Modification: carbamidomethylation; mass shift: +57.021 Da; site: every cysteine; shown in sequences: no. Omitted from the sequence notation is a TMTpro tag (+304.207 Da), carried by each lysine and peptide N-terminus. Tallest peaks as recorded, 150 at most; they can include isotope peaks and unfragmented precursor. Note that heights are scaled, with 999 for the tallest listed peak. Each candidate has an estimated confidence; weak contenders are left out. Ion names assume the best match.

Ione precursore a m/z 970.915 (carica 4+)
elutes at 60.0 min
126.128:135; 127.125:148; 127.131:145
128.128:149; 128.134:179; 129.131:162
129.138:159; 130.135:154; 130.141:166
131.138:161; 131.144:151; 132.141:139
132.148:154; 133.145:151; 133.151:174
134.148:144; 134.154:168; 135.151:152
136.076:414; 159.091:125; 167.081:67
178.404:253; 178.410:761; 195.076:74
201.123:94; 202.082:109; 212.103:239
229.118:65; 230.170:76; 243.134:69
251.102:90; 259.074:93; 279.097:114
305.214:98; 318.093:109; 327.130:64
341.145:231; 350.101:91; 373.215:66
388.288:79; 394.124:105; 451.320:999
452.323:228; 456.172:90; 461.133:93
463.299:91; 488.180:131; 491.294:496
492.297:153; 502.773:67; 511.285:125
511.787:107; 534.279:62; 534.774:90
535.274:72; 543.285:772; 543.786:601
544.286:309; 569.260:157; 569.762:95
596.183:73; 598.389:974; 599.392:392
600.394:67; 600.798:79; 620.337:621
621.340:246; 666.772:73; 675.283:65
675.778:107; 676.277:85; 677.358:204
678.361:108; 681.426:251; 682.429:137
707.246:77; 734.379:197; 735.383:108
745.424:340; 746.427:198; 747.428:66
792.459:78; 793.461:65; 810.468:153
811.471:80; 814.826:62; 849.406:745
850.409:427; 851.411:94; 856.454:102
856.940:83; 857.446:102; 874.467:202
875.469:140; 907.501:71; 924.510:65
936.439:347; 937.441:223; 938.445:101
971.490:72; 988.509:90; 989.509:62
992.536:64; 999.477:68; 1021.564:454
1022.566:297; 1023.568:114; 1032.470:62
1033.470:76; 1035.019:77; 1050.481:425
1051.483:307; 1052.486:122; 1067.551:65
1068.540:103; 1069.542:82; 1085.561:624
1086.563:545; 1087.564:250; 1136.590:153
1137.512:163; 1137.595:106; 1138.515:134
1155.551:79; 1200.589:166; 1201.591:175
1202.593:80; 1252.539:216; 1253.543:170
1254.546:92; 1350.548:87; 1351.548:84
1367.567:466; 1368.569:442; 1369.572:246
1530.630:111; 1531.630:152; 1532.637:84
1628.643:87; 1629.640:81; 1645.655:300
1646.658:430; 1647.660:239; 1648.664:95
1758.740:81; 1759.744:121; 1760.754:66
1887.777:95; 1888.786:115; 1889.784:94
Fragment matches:
y1 451.320
y2 598.389
y3 745.424
y3++ 373.215
y4 874.467
y5 988.509
y6 1085.561
y6++ 543.285
y7 1200.589
y7++ 600.798
b1 491.294
b2 620.337
b3 677.358
b4 734.379
b5 849.406
b6 936.439
b7 1050.481
b8 1137.512
b9 1252.539
b10 1367.567
b11 1530.630
b12 1645.655
b13 1758.740
b14 1887.777
y3-CH4SO 681.426
y4-CH4SO 810.468
y4-H2O 856.454
y4-NH3 857.446
y5-CH4SO 924.510
y6-CH4SO 1021.564
y6-H2O 1067.551
y6-NH3 1068.540
y6-CH4SO++ 511.285
y6-H2O++ 534.279
y6-NH3++ 534.774
y7-CH4SO 1136.590
b7-H2O 1032.470
b10-NH3 1350.548
b12-NH3 1628.643
a1 463.299
int(DL-CO) 201.123
int(SN) 202.082
int(PN) 212.103
int(DL) 229.118
int(LE) 243.134
int(DY-CO) 251.102
int(DY) 279.097
int(SDD) 318.093
int(DPN) 327.130
int(PNE) 341.145
int(SDM[+15.9949]) 350.101
int(DDY) 394.124
int(DPNE) 456.172
int(PNEM[+15.9949]) 488.180
imm. Y 136.076
imm. W 159.091
tag ion 305.214
reporter 126.128
reporter 127.125
reporter 127.131
reporter 128.128
reporter 128.134
reporter 129.131
reporter 129.138
reporter 130.135
reporter 130.141
reporter 131.138
reporter 131.144
reporter 132.141
reporter 132.148
reporter 133.145
reporter 133.151
reporter 134.148
reporter 134.154
reporter 135.151
y1 iso1 452.323
b1 iso1 492.297
y6-CH4SO++ iso1 511.787
y6-NH3++ iso1 535.274
y6++ iso1 543.786
y6++ iso2 544.286
y2 iso1 599.392
y2 iso2 600.394
b2 iso1 621.340
b3 iso1 678.361
y3-CH4SO iso1 682.429
b4 iso1 735.383
y3 iso1 746.427
y3 iso2 747.428
y4-CH4SO iso1 811.471
b5 iso1 850.409
b5 iso2 851.411
y4 iso1 875.469
b6 iso1 937.441
b6 iso2 938.445
y5 iso1 989.509
y6-CH4SO iso1 1022.566
y6-CH4SO iso2 1023.568
b7-H2O iso1 1033.470
b7 iso1 1051.483
b7 iso2 1052.486
y6-NH3 iso1 1069.542
y6 iso1 1086.563
y6 iso2 1087.564
y7-CH4SO iso1 1137.595
b8 iso1 1138.515
y7 iso1 1201.591
y7 iso2 1202.593
b9 iso1 1253.543
b9 iso2 1254.546
b10-NH3 iso1 1351.548
b10 iso1 1368.569
b10 iso2 1369.572
b11 iso1 1531.630
b11 iso2 1532.637
b12-NH3 iso1 1629.640
b12 iso1 1646.658
b12 iso2 1647.660
b12 iso3 1648.664
b13 iso1 1759.744
b13 iso2 1760.754
b14 iso1 1888.786
b14 iso2 1889.784
Proposed sequence: WEGGDSNSDDYDLESDM[+15.9949]SNGWDPNEM[+15.9949]FK
Estimated probability: 99%
Formula: C152[13C]14H236N36[15N]4O63S2 | Theoretical neutral mass: 3879.6285 Da | Share of listed intensity explained: 89% | Cleavages seen: 21 of 27 | From protein: Ataxin-2-like protein (ATXN2L, Q8WWM7) | Observed mass: 3879.631 Da | Residues the ladder does not order: S15-W21

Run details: Species: Homo sapiens. Sample details: strain: HCT116; material: cell lysate; extract: soluble fraction after 48-58 °C heat gradient; multiplexed treatments: water control, O-acetyl-ADP-ribose, ADP-ribose, nicotinamide, NAD, AMP (1 mM each). The digest was prepared with trypsin. Which instrument and fragmentation? Orbitrap Fusion Lumos and HCD.